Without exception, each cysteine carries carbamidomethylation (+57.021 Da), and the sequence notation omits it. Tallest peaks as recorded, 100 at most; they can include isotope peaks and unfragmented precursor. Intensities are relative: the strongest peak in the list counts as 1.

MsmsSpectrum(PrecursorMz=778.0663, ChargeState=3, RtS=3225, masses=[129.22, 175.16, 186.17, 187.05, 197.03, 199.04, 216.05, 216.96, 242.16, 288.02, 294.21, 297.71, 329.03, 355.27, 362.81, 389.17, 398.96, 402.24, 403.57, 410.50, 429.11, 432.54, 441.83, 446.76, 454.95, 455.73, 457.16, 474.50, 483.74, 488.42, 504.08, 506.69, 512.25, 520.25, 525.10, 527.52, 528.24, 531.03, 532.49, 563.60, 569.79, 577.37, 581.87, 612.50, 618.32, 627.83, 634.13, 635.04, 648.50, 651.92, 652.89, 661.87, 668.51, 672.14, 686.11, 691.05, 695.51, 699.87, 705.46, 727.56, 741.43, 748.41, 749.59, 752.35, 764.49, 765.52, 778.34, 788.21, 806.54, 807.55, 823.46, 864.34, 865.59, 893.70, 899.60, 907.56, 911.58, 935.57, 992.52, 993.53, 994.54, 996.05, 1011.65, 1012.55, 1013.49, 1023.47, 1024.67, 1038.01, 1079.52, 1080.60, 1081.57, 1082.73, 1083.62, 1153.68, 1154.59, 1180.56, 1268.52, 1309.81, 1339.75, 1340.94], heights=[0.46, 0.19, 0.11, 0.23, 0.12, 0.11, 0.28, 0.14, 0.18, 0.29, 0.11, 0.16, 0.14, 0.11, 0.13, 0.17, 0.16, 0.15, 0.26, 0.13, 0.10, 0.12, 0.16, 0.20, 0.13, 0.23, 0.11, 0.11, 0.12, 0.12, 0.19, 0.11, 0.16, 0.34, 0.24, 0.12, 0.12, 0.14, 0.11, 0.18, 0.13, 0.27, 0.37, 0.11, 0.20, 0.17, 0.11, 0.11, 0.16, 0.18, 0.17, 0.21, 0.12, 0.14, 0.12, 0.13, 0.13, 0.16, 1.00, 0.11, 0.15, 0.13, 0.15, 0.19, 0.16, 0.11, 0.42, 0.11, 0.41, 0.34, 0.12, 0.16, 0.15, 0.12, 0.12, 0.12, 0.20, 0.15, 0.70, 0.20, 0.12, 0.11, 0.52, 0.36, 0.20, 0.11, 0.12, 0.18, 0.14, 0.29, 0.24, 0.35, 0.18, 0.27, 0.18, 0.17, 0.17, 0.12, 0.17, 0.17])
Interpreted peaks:
| m/z | ion |
|---|---|
| 175.16 | y1 +R |
| 288.02 | y2 +I |
| 389.17 | y3 +T |
| 520.25 | y4 +M |
| 648.50 | y5 +Q |
| 705.46 | y6 +G |
| 806.54 | y7 +T |
| 935.57 | y8 +E |
| 992.52 | y9 +G |
| 1079.52 | y10 +S |
| 1180.56 | y11 +T |
| 242.16 | b2 +KL |
| 362.81 | b7++ |
| 823.46 | b8 +V |
| 455.73 | b9++ +S |
| 512.25 | b10++ +L |
| 581.87 | y11-H2O++ |
| 1023.47 | b10 or b20++ |
| 993.53 | y9 M+1 |
Best candidate: KLPEGAQVSLETSGETGQMTIR (prob. 99%)
Elemental formula: C97H166N28O36S
Monoisotopic mass: 2331.1740 Da
Precursor error: +1.3 ppm
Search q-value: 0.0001

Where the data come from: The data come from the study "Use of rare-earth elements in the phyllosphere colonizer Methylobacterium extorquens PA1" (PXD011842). The analysed material came from Methylorubrum extorquens PA1. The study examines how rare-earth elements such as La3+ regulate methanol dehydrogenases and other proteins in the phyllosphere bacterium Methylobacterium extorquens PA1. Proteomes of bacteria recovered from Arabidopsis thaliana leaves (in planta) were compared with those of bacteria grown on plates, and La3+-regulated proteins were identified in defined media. Conditions of this sample: strain: PA1; material: bacterial cells. Digestion: trypsin. Fragmentation was carried out by HCD, with Orbitrap Fusion as the instrument. Expect fragment mass errors of up to 0.5 m/z.